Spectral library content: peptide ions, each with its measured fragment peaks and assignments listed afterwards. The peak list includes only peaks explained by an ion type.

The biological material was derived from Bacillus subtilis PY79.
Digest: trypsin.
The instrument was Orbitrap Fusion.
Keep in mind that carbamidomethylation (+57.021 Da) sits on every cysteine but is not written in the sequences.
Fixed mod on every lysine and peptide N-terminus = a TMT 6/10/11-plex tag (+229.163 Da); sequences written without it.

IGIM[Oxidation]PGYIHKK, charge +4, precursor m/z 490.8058
110.0716: 6 "imm. H"
136.0761: 11 "imm. Y"
155.0820: 7 "internal-PG"
230.1710: 25 "intact tag"
251.1511: 1 "internal-IH"
315.2606: 9 "a1"
318.1461: 8 "internal-PGY"
343.2556: 8 "b1"
376.2772: 16 "y1"
400.2774: 58 "b2"
431.2312: 1 "internal-PGYI"
467.3299: 1 "internal-HK-28"
485.3669: 31 "a3"
495.3258: 3 "internal-HK"
513.3619: 100 "b3"
568.2910: 2 "internal-PGYIH"
596.3997: 12 "b4-64"
660.3981: 28 "b4"
733.5368: 26 "y2"
750.4746: 14 "b6-64"
814.4725: 4 "b6"
870.5961: 77 "y3"
913.5387: 3 "b7-64"
925.5483: 3 "internal-PGYIHK"
977.5358: 2 "b7"
983.6819: 33 "y4"
1146.7445: 26 "y5"
1203.7662: 29 "y6"
1300.8192: 71 "y7"
1383.8573: 3 "y8-64"
P(correct): 99%

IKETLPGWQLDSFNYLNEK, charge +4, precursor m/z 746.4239
101.0713: 7 "imm. Q"
120.0808: 45 "imm. F"
136.0761: 38 "imm. Y"
155.0819: 6 "internal-PG"
159.0922: 27 "imm. W"
183.1494: 4 "internal-LP-28"
211.1448: 3 "internal-LP"
230.1710: 73 "intact tag"
250.1189: 4 "internal-NY-28"
262.1195: 4 "internal-FN"
278.1134: 4 "internal-NY"
315.2603: 5 "a1"
341.1614: 5 "internal-PGW"
343.2557: 7 "b1"
376.2771: 67 "y1"
415.2837: 7 "b3(2+)"
465.8066: 20 "b4(2+)"
469.2216: 8 "internal-PGWQ"
487.3094: 5 "y2-18"
505.3203: 15 "y2"
513.3398: 6 "b5-18(2+)"
602.3380: 9 "y3-17"
619.3640: 59 "y3"
697.3333: 5 "internal-PGWQLD"
732.4473: 28 "y4"
829.5637: 3 "b3"
895.5114: 9 "y5"
914.0305: 6 "b12(2+)"
930.6067: 11 "b4"
992.5267: 4 "y6-17"
1009.5511: 7 "y6"
1015.6899: 27 "a5"
1043.6886: 100 "b5"
1355.8480: 41 "a8"
1383.8455: 60 "b8"
1483.9113: 9 "a9"
1511.9032: 75 "b9"
1740.0193: 27 "b11"
1809.0354: 23 "b12-18"
P(correct): 90%

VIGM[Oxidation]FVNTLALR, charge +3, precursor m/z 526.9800
120.0810: 51 "imm. F"
175.1193: 16 "y1"
185.1289: 3 "internal-LA"
216.0986: 7 "internal-NT"
230.1708: 26 "intact tag"
271.1776: 5 "y2-17"
288.2038: 5 "y2"
301.2447: 7 "a1"
311.1728: 3 "internal-NTL-18"
329.1829: 4 "internal-NTL"
329.2398: 16 "b1"
342.2153: 4 "y3-17"
359.2415: 13 "y3"
400.2206: 5 "internal-NTLA"
442.3242: 13 "b2"
472.3241: 16 "y4"
499.3463: 87 "b3"
555.3595: 3 "y5-18"
573.3743: 19 "y5"
582.3839: 29 "b4-64"
646.3825: 100 "b4"
669.4078: 11 "y6-18"
670.3937: 21 "y6-17"
687.4181: 95 "y6"
729.4532: 15 "b5-64"
765.4565: 19 "a5"
768.4776: 2 "y7-18"
769.4617: 5 "y7-17"
786.4864: 13 "y7"
793.4516: 37 "b5"
828.5220: 3 "b6-64"
892.5184: 2 "b6"
933.5554: 6 "y8"
P(correct): 85%
Runners-up: VLGM[Oxidation]FVNTLALR (15%)

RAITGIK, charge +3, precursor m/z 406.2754
230.1707: 100 "intact tag"
376.2768: 83 "y1"
386.2713: 21 "b1"
429.3137: 22 "a2"
440.2833: 49 "b2-17"
457.3093: 10 "b2"
489.3614: 14 "y2"
542.4001: 12 "a3"
546.3828: 35 "y3"
553.3680: 21 "b3-17"
647.4316: 20 "y4"
654.4163: 13 "b4-17"
700.4691: 12 "a5"
711.4382: 28 "b5-17"
728.4649: 34 "b5"
813.5544: 23 "a6"
841.5466: 7 "b6"
P(correct): 99%